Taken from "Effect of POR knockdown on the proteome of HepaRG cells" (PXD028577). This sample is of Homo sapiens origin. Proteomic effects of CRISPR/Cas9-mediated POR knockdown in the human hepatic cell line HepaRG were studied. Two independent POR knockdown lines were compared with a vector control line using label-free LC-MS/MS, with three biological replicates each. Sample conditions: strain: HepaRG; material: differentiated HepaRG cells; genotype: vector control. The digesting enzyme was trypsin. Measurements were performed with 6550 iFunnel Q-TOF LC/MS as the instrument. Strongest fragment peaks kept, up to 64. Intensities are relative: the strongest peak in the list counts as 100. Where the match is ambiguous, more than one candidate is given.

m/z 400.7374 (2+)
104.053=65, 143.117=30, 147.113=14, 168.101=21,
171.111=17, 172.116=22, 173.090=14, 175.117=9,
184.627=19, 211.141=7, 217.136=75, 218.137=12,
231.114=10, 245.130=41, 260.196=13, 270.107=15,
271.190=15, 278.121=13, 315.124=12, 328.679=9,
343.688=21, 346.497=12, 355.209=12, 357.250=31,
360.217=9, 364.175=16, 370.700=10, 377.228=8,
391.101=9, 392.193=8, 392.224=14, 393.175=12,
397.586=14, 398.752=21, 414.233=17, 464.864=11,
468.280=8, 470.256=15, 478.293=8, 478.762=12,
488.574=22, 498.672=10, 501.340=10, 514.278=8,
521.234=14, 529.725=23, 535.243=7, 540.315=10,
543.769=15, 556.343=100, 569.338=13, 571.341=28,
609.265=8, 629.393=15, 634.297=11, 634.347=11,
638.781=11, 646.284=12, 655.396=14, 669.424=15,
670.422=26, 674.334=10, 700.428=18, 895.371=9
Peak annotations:
y1 +K 147.113
y2 +L 260.196
y3 +P 357.250
y5 +AQ 556.343
y6 +L 669.424
b2 +ML 245.130
y4-NH3 468.280
a2 217.136
precursor-NH3^2+ 392.224
imm(M) 104.053
a2 13C 218.137
Proposed sequence: MLAQPLK
Reliability: 98%
Close rivals: none in contention
Chemical formula: C36H65N9O9S | Monoisotopic mass: 799.4626 Da | Precursor mass error: -2.9 ppm | Matched intensity: 35% | Protein match: Serine hydroxymethyltransferase, cytosolic (SHMT1, P34896) | Position in protein: 21-27 | Order not shown by the fragments: A3-Q4